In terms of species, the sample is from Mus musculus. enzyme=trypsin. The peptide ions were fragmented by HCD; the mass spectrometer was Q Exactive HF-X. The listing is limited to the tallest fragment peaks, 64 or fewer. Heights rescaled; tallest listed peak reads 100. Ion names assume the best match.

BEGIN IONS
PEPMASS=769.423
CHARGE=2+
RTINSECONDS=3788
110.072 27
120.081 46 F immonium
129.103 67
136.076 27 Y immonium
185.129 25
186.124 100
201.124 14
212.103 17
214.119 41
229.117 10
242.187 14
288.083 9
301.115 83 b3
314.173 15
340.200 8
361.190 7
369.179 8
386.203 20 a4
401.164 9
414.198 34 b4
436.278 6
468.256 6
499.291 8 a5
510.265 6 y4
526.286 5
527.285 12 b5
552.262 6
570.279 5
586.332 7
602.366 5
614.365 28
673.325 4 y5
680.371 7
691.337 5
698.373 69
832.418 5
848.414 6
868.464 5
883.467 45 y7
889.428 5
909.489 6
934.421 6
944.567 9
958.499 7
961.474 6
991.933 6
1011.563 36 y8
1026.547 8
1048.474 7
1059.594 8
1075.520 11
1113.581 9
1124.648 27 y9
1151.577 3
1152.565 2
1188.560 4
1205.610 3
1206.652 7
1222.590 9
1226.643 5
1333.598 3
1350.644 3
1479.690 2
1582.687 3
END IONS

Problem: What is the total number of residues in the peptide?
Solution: A total of 13 residues.

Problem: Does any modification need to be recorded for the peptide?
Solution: No modification to report.

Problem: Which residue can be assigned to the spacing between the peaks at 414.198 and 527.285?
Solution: Observed 113.087, residue mass 113.084, matched to leucine or isoleucine (L/I).

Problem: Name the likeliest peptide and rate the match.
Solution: ANDILKLPYSTFR - secure, 98%
Another precursor seems to contribute: NVIDGDLCEQFNSMEPNKQK (3+, m/z 770.36): b2 214.119, y5 614.365, y8 961.474, y9 1075.520, y10 1222.590, y11 1350.644, y12 1479.690